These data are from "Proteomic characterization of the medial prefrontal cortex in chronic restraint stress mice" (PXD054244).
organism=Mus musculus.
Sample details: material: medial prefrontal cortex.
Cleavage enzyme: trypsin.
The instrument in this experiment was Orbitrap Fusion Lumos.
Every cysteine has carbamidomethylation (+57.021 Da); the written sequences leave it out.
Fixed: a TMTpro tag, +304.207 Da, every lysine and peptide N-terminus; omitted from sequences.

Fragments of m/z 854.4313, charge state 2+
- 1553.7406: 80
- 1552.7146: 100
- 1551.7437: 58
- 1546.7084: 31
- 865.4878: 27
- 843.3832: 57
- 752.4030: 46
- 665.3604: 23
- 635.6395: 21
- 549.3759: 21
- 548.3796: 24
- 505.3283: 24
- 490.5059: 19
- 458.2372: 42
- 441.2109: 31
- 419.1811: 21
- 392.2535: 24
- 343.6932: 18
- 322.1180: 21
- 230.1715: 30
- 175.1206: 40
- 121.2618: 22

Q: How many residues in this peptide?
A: Residues: 12.

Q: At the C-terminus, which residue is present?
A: R = arginine.

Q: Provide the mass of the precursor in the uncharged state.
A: 1706.848 Da, where the mass equals 2 times (m/z − 1.00728).

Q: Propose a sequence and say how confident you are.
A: SICSLPCQPGER
Chance of being right: 99%
Other possibilities: none

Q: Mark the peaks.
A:
y7: 843.3832
b4: 752.4030
y4: 458.2372
y1: 175.1206
y4-NH3: 441.2109
b5: 865.4878
b2: 505.3283
b1: 392.2535
b3: 665.3604

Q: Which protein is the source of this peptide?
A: Metabotropic glutamate receptor 4 (Grm4, Q68EF4), residues 518 to 529.

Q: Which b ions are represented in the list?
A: b1, b2, b3, b4 and b5.

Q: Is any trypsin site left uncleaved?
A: No missed sites.

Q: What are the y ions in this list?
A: y1, y4 and y7.